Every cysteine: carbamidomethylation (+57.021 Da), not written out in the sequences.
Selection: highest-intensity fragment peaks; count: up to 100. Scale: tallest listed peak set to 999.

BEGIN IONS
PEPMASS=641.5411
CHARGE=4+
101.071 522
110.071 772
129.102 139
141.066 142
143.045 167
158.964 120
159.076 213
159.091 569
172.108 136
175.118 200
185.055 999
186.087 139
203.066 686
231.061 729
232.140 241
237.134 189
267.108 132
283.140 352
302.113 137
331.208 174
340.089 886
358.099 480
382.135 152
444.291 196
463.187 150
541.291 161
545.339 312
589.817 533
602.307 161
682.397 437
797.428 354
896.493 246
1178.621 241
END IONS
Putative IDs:
  DDADWVHEDSSQPGQVDHTLVGR [0.99]
PTMs: none
Calculated monoisotopic mass: 2562.1371 Da
Error: -0.7 ppm
Intensity explained: 68%
Bond coverage: 11 of 22
From protein: Meprin A subunit alpha (Mep1a, Q64230)
Location: 286-308
Observed mass: 2562.135 Da
Order not fixed by the main ion series: A3-Q12, G14-Q15
What each peak is:
mz,ion
175.118,y1+
232.140,y2+
331.208,y3+
444.291,y4+
545.339,y5+
682.397,y6+
797.428,y7+
896.493,y8+
541.291,y10++
1178.621,y11+
589.817,y11++
231.061,b2+
203.066,a2+
186.087,internal GQ
237.134,internal VH
267.108,internal HE
283.140,internal QPG
302.113,internal DW
382.135,internal HED
101.071,imm(Q)
110.071,imm(H)
159.091,imm(W)

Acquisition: Sample species: Rattus norvegicus. Conditions of this sample: method: nanoLC-MS/MS, data-dependent acquisition, label-free. The protein sample was treated with trypsin for digestion.